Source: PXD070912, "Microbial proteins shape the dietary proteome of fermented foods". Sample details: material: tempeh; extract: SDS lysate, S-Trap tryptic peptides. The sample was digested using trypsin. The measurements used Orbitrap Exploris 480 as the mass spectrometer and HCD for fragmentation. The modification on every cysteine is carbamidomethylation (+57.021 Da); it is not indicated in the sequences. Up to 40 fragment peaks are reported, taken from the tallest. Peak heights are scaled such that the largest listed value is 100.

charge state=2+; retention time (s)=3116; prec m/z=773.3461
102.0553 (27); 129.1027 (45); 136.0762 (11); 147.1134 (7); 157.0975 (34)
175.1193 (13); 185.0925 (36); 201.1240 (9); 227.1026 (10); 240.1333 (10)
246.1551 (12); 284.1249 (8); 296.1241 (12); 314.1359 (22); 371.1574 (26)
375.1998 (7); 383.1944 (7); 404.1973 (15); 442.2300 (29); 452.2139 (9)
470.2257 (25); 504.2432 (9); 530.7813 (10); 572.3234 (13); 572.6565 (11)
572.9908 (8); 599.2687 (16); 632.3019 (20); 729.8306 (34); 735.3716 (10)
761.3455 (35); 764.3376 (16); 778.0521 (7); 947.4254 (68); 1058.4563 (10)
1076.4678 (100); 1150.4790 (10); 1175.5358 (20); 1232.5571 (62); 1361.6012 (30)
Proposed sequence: SPEGVEWEQEEAR (confidence 0.99)
Modified residues: none | Calculated monoisotopic mass: 1544.6743 Da | Explained intensity: 81% | Bond coverage: 12 of 12 | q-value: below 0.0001 | Order not fixed by the main ion series: none
Ions assigned: 102.0553: immonium E, 157.0975: a2, 175.1193: y1, 185.0925: b2, 227.1026: internal PE, 246.1551: y2, 284.1249: internal PEG, 296.1241: b3-H2O, 314.1359: b3, 371.1574: b4, 375.1998: y3, 383.1944: internal PEGV, 442.2300: a5, 452.2139: b5-H2O, 470.2257: b5, 504.2432: y4, 599.2687: b6, 632.3019: y5, 729.8306: y12^2, 761.3455: y6, 764.3376: p-H2O^2, 947.4254: y7, 1058.4563: y8-H2O, 1076.4678: y8, 1175.5358: y9, 1232.5571: y10, 1361.6012: y11